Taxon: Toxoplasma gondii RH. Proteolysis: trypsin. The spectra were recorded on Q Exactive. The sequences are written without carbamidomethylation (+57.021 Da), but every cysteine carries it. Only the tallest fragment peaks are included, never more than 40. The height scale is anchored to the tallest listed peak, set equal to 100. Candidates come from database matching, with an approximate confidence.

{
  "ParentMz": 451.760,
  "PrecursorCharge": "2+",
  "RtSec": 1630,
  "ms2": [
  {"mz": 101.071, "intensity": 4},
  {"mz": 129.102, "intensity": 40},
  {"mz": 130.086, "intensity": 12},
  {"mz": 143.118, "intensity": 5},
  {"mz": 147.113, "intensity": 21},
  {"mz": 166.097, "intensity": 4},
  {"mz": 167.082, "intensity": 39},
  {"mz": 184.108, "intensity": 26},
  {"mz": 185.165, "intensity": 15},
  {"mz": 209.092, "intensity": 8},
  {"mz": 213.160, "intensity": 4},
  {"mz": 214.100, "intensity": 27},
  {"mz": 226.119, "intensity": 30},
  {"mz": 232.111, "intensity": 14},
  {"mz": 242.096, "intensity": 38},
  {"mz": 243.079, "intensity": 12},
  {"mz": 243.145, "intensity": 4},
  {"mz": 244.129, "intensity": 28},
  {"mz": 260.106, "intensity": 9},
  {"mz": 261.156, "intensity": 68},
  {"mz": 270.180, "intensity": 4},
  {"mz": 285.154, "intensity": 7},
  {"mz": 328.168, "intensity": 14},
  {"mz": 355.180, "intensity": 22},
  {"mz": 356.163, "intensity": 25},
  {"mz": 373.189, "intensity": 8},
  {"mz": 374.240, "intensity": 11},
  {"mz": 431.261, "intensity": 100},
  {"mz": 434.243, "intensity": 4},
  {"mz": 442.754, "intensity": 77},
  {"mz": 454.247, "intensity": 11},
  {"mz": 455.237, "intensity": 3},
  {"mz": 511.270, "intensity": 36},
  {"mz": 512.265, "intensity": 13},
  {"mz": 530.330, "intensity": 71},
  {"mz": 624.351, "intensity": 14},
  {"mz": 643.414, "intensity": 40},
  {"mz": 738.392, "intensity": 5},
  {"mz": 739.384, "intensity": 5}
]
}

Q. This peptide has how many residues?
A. Number of residues: 8.

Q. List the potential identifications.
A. QMIVGINK
Confidence: secure, 99%

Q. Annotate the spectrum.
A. a1 at 101.071; y1-18 at 129.102; y1-17 at 130.086; y1 at 147.113; IV-28 internal at 185.165; IV internal at 213.160; a2 at 232.111; b2-18 at 242.096; b2-17 at 243.079; y2-18 at 243.145; y2-17 at 244.129; b2 at 260.106; y2 at 261.156; IVG internal at 270.180; GIN internal at 285.154; b3-18 at 355.180; b3-17 at 356.163; b3 at 373.189; y3 at 374.240; y4 at 431.261; prec-18^2 at 442.754; b4-18 at 454.247; b4-17 at 455.237; b5-18 at 511.270; y5 at 530.330; b6-18 at 624.351; y6 at 643.414; b7-18 at 738.392; b7-17 at 739.384

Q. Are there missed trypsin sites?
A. No missed cleavages.

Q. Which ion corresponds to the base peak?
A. Peak m/z 431.261 -> y4: the last 4 residues (GINK), charge 1+.